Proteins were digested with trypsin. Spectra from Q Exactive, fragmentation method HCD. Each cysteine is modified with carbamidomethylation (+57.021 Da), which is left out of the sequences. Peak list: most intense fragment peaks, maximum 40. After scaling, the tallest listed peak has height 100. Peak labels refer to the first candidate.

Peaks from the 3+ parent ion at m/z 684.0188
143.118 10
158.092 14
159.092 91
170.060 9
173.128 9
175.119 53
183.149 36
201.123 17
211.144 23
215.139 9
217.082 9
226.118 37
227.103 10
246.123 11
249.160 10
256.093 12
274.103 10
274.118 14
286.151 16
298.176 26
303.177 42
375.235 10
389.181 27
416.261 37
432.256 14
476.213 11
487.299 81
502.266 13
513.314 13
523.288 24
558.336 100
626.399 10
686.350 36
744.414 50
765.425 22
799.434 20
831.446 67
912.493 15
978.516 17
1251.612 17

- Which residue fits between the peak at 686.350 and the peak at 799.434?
  Observed 113.084, residue mass 113.084, matched to leucine or isoleucine (L/I).

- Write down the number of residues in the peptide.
  The peptide is 19 residues long.

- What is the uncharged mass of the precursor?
  M = (m/z − 1.00728) × 3 = 2049.035 Da.

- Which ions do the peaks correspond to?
    175.12 y1+ +R
  303.18 y3+ +GA
  416.26 y4+ +I
  487.30 y5+ +A
  558.34 y6+ +A
  744.41 y7+ +W
  831.45 y8+ +S
  978.52 y9+ +F
  1251.61 y12+ +GDT
  211.14 b2+ +PI
  298.18 b3+ +S
  523.29 b5+ +PQ
  686.35 b6+ +Y
  799.43 b7+ +I
  158.09 y1-NH3+
  286.15 y3-NH3+
  183.15 a2+
  173.13 int. IS-CO
  201.12 int. IS
  217.08 int. DT
  226.12 int. PQ
  246.12 int. SW-CO
  256.09 int. GDT-H2O
  274.10 int. GDT
  274.12 int. SW
  389.18 int. PQY
  476.21 int. SPQY
  502.27 int. PQYI
  159.09 imm. W

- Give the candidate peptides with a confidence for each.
  PISPQYIGDTFSWAAIGAR (99%)